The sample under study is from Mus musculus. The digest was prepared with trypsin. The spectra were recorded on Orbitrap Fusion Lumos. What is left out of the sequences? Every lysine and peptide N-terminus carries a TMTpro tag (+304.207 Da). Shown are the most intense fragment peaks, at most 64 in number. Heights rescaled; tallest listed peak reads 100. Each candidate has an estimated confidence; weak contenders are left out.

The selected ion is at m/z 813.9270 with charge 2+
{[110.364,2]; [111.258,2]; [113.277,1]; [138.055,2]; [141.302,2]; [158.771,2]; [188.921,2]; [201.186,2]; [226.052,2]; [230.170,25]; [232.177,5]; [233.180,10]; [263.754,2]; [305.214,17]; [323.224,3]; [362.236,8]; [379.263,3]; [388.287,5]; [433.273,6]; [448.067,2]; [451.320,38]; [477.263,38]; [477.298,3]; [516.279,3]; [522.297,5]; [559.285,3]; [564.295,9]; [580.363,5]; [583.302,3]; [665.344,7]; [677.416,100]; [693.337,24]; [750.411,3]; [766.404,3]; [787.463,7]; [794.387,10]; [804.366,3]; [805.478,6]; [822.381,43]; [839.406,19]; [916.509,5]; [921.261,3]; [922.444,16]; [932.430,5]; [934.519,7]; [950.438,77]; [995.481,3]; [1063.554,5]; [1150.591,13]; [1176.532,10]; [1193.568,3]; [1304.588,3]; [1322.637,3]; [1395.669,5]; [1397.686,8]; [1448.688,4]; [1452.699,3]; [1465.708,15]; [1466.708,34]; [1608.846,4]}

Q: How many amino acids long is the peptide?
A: It contains 9 residues.

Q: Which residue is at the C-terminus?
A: Lysine, symbol K.

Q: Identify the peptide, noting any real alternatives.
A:
#1 GDSEEQPEK (99%)

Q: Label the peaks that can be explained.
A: y1 = 451.320; y2 = 580.363; y3 = 677.416; y4 = 805.478; y5 = 934.519; y6 = 1063.554; y7 = 1150.591; b1 = 362.236; b2 = 477.263; b3 = 564.295; b4 = 693.337; b5 = 822.381; b6 = 950.438; b8 = 1176.532; y4-H2O = 787.463; y5-H2O = 916.509; b5-H2O = 804.366; b6-H2O = 932.430; a4 = 665.344; a5 = 794.387; a6 = 922.444; tag ion = 305.214